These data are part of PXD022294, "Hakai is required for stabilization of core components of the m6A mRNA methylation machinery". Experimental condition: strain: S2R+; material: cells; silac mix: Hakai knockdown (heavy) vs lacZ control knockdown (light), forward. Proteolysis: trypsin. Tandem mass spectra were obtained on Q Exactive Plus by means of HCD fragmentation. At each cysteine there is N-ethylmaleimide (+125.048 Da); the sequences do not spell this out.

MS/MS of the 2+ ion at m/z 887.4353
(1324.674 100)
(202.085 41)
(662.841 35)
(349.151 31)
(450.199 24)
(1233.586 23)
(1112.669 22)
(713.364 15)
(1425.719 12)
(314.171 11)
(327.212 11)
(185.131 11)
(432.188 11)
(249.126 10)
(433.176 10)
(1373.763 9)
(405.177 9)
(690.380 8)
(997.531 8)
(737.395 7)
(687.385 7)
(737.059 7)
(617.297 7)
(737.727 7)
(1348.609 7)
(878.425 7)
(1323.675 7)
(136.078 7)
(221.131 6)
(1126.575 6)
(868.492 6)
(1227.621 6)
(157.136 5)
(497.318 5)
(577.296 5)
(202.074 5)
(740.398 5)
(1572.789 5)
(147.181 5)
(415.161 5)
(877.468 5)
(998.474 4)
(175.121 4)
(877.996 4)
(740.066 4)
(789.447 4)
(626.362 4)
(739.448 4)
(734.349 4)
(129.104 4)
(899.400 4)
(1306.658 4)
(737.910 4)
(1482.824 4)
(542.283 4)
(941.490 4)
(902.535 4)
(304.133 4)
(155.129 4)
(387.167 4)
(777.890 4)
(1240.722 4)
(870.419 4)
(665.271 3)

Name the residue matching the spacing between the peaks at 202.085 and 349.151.
Peak-to-peak difference 147.066; matches phenylalanine (F), residue mass 147.068.

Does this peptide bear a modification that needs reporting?
Reportable modification: yes; a heavy SILAC label on K16.

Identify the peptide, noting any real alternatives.
SNFTPTEEELEAVTAK[+8.0142]
How sure: confident

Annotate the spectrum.
mz,ion
155.129,y1
202.085,b2
314.171,int LEA
327.212,y3
349.151,b3
432.188,b4-H2O
433.176,b4-NH3
450.199,b4
497.318,y5
626.362,y6
662.841,y12++
713.364,y13++
739.448,y7
777.890,y14-H2O++
868.492,y8
878.425,prec-H2O++
997.531,y9
1126.575,y10
1227.621,y11
1306.658,y12-H2O
1324.674,y12
1425.719,y13
1572.789,y14

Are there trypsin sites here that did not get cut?
No.

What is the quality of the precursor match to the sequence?
Computed m/z 887.4353, giving 0.0 ppm error.

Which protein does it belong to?
Lariat debranching enzyme (ldbr, Q9VSD7), residues 350 to 365.

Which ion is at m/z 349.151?
At m/z 349.151 the ion is b3, which denotes the first 3 residues (SNF), charge 1+.